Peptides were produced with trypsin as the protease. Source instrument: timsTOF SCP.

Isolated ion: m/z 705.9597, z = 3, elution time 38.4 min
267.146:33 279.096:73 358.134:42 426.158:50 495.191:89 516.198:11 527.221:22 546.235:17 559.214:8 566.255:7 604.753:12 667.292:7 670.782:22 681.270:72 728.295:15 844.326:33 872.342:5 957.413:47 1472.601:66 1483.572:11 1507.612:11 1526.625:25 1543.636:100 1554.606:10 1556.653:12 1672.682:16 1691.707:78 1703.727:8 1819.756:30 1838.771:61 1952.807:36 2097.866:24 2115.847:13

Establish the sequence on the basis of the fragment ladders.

The precursor ion (m/z 705.9597, charge 3+) has a neutral mass of 2114.857 Da.

Here is the y series, read from the C-terminus and starting from water plus a proton (19.018):
y? 358.134: +339.116 = residues not identified by this step
y? 495.191: +137.057 = H
y? 681.270: +186.079 = W
y? 844.326: +163.056 = Y
y? 957.413: +113.087 = L/I
y? 1472.601: +515.188 = residues not identified by this step
y? 1543.636: +71.035 = A
y? 1952.807: +409.171 = residues not identified by this step
Remainder from the last y ion to MH+: 163.06 = Y

From a start of one proton (1.007), the b ions read from the N-terminal end:
b2 279.096: +278.089 = possibly D + Y, or M + M(+15.99) (order not shown)
b3 426.158: +147.062 = F
b? 872.342: +446.184 = residues not identified by this step

Between the cleavages of b 279.096 and y 1952.807, by the precursor mass: 115.03 = D
Between the cleavages of b 426.158 and y 1543.636, by the precursor mass: 147.08 = F
Between the cleavages of b 872.342 and y 1472.601, by the precursor mass: 228.07 = a mass that would fit N + N
Between the cleavages of b 872.342 and y 957.413, by the precursor mass: 287.12 = possibly T + W (order not shown)

Together the steps give YDFFA{228.07}{287.12}LYWH{339.116}, with each open stretch written as its mass. I and L are not distinguished.

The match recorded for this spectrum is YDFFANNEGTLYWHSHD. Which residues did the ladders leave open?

228.07 Da is NN, whose residues add up to 228.086.
287.12 Da is EGT, whose residues add up to 287.112.
339.116 Da is SHD, whose residues add up to 339.118.
Total: 2114.876 Da calculated, 2114.857 Da from the precursor.

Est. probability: 99%
Fragment ions: {"b2": 279.10, "y3": 358.13, "b3": 426.16, "y4": 495.19, "y11-H2O^2": 670.78, "y5": 681.27, "y12-NH3^2": 728.30, "y6": 844.33, "b7": 872.34, "y7": 957.41, "y12": 1472.60, "y13-NH3": 1526.63, "y13": 1543.64, "y14-H2O": 1672.68, "y15-H2O": 1819.76, "y16": 1952.81}